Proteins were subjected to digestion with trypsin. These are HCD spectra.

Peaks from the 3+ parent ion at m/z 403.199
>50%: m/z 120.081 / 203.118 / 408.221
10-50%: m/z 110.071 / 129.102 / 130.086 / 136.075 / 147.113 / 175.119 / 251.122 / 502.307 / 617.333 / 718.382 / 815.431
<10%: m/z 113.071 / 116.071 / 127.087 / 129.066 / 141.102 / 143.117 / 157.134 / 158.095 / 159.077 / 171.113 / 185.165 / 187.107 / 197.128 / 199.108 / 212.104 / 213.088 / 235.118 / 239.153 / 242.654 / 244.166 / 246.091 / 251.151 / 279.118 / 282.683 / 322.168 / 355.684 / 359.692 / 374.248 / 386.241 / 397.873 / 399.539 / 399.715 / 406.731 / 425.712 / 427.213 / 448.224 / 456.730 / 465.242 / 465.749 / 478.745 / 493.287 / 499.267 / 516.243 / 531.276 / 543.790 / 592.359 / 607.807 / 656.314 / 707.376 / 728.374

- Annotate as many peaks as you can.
  y1 at 147.113; y3 at 374.248; y4 at 502.307; y5 at 617.333; y6 at 718.382; y6++ at 359.692; y7 at 815.431; y7++ at 408.221; y8++ at 465.242; b2 at 279.118; y1-H2O at 129.102; y1-NH3 at 130.086; y7-NH3++ at 399.715; y8-NH3++ at 456.730; a2 at 251.122; internal PT-CO at 171.113; internal PT at 199.108; internal NP at 212.104; internal MN at 246.091; F immonium at 120.081

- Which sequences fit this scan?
    FMNPTDQARK | secure, 99%

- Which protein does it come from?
  WW domain-binding protein 11 (WBP11, Q9Y2W2, Homo sapiens), residues 14 to 23; it is shared, with other genes numbering 1.

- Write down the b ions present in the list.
  b2.